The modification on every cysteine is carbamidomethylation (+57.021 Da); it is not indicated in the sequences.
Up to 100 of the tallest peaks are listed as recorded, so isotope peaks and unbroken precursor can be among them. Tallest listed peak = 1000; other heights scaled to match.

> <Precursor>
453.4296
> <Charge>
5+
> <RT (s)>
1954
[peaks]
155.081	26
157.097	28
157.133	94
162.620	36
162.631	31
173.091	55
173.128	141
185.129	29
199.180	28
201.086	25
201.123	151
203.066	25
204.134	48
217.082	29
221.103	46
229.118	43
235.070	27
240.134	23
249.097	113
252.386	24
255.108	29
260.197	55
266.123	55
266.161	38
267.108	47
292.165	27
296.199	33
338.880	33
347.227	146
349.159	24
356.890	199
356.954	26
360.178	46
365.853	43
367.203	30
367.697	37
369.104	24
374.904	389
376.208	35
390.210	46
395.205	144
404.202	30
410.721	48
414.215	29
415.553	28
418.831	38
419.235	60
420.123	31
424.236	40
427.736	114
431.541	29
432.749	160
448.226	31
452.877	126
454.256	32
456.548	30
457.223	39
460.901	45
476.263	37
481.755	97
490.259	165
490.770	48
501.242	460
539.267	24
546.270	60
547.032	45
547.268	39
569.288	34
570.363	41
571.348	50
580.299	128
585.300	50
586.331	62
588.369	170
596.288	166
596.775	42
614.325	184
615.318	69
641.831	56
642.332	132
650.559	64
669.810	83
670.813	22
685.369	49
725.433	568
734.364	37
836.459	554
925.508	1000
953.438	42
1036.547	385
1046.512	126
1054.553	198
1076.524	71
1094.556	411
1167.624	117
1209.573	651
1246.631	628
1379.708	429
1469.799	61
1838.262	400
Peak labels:
173.091 → int EA-CO
173.128 → int LS-CO
201.086 → int EA
201.123 → int LS
229.118 → int VE
240.134 → b2-H2O
249.097 → int EH-H2O
260.197 → y2
266.123 → int HQ
266.161 → int HK
267.108 → int EH
347.227 → y3
367.203 → a3
367.697 → b6-NH3²⁺
376.208 → b6²⁺
395.205 → b3
419.235 → y7-NH3²⁺
424.236 → b7-NH3²⁺
427.736 → y7²⁺
432.749 → b7²⁺
481.755 → b8-NH3²⁺
490.259 → b8²⁺
539.267 → b9-NH3²⁺
570.363 → y5-H2O
571.348 → y5-NH3
585.300 → y10²⁺
588.369 → y5
596.288 → b10-H2O²⁺
596.775 → b10-NH3²⁺
669.810 → b11²⁺
725.433 → y6
836.459 → y7-H2O
925.508 → y8
1036.547 → y9-H2O
1054.553 → y9
1076.524 → b9-H2O
1094.556 → b9
1209.573 → b10
Candidate: KEHKVELDDDEAEHQLSLK
Est. probability: 99%
Formula: C96H155N27O36 | Monoisotopic mass: 2262.1128 Da | Precursor error: -0.5 ppm | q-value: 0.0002 | Protein: Nucleophosmin (LOC113045126, A0A6P6JMQ6) | Protein positions: 25-43 | Order taken from the database: K1-H3, K4-E6, Q15-L16, L18-K19

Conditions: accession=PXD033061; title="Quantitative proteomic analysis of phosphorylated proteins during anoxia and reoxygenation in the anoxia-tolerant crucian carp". Source organism: Carassius carassius. Conditions of this sample: material: brain; extract: phosphopeptides (TiO2 enrichment). The peptides come from proteins digested with trypsin. Instrument | Q Exactive.